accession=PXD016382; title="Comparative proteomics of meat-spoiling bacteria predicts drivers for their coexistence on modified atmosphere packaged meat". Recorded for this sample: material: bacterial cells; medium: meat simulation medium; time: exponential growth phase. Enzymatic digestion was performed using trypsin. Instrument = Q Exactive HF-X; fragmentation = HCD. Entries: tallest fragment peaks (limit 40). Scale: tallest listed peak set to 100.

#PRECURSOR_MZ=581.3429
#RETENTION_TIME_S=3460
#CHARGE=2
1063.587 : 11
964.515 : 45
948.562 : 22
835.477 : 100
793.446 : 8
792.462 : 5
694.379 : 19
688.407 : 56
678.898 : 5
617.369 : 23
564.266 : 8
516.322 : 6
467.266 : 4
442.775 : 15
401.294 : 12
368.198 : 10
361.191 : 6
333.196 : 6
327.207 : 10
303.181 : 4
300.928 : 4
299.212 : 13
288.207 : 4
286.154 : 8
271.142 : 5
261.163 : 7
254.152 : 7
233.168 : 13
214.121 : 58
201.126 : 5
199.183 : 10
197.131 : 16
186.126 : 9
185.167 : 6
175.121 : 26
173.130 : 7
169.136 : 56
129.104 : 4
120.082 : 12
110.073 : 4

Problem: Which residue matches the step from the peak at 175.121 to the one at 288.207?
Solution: It works out to 113.086, which fits leucine or isoleucine (L/I) (residue mass 113.084).

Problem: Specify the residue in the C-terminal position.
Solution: Arginine [R].

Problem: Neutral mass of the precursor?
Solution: 1160.671 Da; that is (m/z − 1.00728) times 2.

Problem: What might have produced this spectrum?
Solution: GGVIFATDLLR
Estimated probability: 99%

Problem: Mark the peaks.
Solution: y1 175.12, y2 288.21, y3 401.29, y4 516.32, y5 617.37, y6 688.41, y7 835.48, y8 948.56, b3 214.12, b4 327.21, a3 186.13, a4 299.21, int IF-CO 233.17, int IF 261.16, F immonium 120.08

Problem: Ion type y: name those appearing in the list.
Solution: y1, y2, y3, y4, y5, y6, y7 and y8.

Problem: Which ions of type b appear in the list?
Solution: b3 and b4.

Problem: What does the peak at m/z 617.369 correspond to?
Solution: The ion at m/z 617.369 is y5, corresponding to the last 5 residues (TDLLR), charge 1+.